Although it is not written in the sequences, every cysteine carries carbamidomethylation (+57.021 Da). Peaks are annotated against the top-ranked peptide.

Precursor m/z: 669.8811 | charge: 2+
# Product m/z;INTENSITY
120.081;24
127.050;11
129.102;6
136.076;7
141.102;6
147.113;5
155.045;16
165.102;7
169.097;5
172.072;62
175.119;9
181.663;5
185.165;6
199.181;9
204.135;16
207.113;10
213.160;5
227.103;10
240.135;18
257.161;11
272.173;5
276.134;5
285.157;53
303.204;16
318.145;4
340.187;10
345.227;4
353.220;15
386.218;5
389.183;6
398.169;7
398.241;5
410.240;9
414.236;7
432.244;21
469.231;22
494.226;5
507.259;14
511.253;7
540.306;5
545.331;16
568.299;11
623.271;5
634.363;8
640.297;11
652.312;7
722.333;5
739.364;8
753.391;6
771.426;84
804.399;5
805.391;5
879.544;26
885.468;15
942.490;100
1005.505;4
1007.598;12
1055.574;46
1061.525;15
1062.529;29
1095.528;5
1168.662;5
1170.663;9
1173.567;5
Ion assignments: 175.12 (y1), 879.54 (y8), 1007.60 (y10), 1170.66 (y11), 634.36 (y12^2), 169.10 (b2), 389.18 (b4), 257.16 (y2-NH3), 141.10 (a2), 136.08 (immonium Y)
Sequence: APYGAPQLAVPVR [90%]
Formula: C62H99N17O16 | Intensity explained: 11% | Bond coverage: 6 of 12 | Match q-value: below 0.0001 | Source protein: Histidinol-phosphate aminotransferase (hisC, P9WML7) | Location: 23-35 | Order taken from the database: P6-V12
Another precursor seems to contribute: GNLLGNPEIEVGK, charge 2, m/z 670.37; its peaks: 147.11 (y1), 172.07 (b2), 204.14 (y2), 285.16 (b3), 303.20 (y3), 398.24 (b4), 432.24 (y4), 545.33 (y5), 771.43 (y7), 885.47 (y8), 942.49 (y9), 1055.57 (y10), 1168.66 (y11)

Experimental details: The sample material stems from Mycobacterium tuberculosis H37Rv. Cultures induced with anhydrotetracycline 36 h, labelled with azidohomoalanine 12 h; newly synthesized proteins captured on alkyne click-chemistry resin, on-column trypsin digestion; label-free LC-MS/MS on Orbitrap Eclipse. Digestion enzyme: trypsin. Spectra from Orbitrap Eclipse.